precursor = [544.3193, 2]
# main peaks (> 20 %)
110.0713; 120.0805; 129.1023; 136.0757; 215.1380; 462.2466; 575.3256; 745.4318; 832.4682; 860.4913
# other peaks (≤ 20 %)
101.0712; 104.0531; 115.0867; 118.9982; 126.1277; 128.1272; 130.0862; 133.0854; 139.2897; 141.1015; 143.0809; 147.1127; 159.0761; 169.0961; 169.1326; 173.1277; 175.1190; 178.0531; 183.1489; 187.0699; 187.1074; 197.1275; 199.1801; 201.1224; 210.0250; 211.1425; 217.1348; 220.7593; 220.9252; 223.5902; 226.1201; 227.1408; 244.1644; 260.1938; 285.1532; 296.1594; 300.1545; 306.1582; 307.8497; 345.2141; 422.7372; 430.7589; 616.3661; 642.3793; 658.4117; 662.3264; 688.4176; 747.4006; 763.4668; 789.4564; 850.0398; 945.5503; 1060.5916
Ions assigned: 175.1190 [y1 +R], 462.2466 [y4 +GMV], 575.3256 [y5 +L], 688.4176 [y6 +L], 745.4318 [y7 +G], 832.4682 [y8 +S], 945.5503 [y9 +L], 143.0809 [b2 +AA], 115.0867 [a2], 104.0531 [Imm-M]
ID: AALSGLLGMVR
Probability correct: 0.99
Also possible: n/a
Mods: none
Elemental formula: C47H86N14O13S
Calculated monoisotopic mass: 1086.6219 Da
Error: +1.9 ppm
Matched intensity: 28%
Backbone bonds with an ion: 7 of 10
Observed mass: 1086.624 Da

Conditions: The digest was prepared with trypsin. Note that fragments of known charge are reported as if singly charged.